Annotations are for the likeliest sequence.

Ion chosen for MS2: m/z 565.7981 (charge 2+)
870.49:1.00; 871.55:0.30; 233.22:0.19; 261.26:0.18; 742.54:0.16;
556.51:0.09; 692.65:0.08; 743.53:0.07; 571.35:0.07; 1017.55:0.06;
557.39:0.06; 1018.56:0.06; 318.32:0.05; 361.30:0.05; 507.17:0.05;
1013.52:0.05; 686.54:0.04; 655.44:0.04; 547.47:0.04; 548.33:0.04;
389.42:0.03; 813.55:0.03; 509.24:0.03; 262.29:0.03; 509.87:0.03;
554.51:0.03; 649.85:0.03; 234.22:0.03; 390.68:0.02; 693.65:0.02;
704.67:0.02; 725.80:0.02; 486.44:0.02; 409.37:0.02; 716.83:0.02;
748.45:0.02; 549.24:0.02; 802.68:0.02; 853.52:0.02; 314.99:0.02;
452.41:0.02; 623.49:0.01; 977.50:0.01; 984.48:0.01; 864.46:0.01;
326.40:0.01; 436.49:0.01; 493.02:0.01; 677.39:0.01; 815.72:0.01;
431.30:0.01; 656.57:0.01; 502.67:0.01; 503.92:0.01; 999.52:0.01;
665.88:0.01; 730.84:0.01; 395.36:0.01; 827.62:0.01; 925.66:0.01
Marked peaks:
233.22	a2
261.26	b2
262.29	y2
318.32	b3
361.30	a4
389.42	b4
547.47	a6
556.51	y4
655.44	y5
656.57	y5 M+1
742.54	y6
743.53	y6 M+1
813.55	y7
870.49	y8
871.55	y8 M+1
1017.55	y9
Rank 1: IFGASVFFDK
Estimated confidence: very high, 99%
Also possible: nothing close
Chemical formula: C56H79N11O14; Calculated mass: 1129.5808 Da; Explained intensity: 69%

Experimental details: The study's record names Bathymodiolus thermophilus and Bathymodiolus azoricus. The sample: material: gill tissue. Proteins were proteolysed with trypsin. The fragment scans are low resolution (about ±0.5 m/z).